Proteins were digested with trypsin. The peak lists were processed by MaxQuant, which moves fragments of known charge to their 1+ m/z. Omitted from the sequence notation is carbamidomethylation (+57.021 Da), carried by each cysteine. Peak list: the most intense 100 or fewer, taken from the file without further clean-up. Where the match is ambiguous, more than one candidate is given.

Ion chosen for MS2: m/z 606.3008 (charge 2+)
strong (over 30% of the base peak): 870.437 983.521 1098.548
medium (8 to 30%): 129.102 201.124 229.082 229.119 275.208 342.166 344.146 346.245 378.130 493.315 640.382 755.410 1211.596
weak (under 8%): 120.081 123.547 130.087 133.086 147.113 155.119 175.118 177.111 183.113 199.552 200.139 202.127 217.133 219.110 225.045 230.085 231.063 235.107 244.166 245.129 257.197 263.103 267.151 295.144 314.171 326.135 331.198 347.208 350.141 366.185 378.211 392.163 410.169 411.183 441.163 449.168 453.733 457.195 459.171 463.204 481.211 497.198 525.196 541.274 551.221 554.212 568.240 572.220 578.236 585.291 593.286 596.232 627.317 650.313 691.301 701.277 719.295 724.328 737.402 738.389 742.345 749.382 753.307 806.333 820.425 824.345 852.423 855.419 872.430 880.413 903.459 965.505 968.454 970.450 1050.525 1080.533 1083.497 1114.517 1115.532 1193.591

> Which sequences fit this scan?
#1 [Acetyl]-ADLDDFFAKK (confidence 99%)

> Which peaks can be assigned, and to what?
y7	870.44
y9	1098.55
y8	983.52
y6	755.41
parent	1211.60
int. DL-CO	201.12
y5	640.38
b2	229.08
y3	346.25
y2	275.21
y1-H2O	129.10
y4	493.32
int. DLD	344.15
int. DL	229.12
int. DDF	378.13
b3	342.17
y1	147.11
y7-H2O	852.42
int. AK	200.14
int. DDFF	525.20
b5	572.22
a3	314.17
int. DLDD	459.17
imm F	120.08
y1-NH3	130.09
int. DFF	410.17
b6	719.30
y9-H2O	1080.53
int. FAK	347.21
y2-H2O	257.20
int. DF	263.10
int. DFFA	481.21
b4	457.20
y8-H2O	965.51
y6^2	378.21
int. FF	295.14
y6-H2O	737.40
int. DL-CO iso1	202.13
y6-NH3	738.39
int. FFA	366.19
b5-H2O	554.21
b2 iso1	230.09
int. DD	231.06
int. FF-CO	267.15
int. DF-CO	235.11
b6-H2O	701.28

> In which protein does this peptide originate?
Protein CDV3 homolog (LOC118279945, A0A2H1W611, Spodoptera frugiperda), residues 2 to 11; number of other genes with the same peptide: 1.

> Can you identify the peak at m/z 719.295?
The ion b6 gives the peak at m/z 719.295; it corresponds to the first 6 residues (ADLDDF), charge 1+.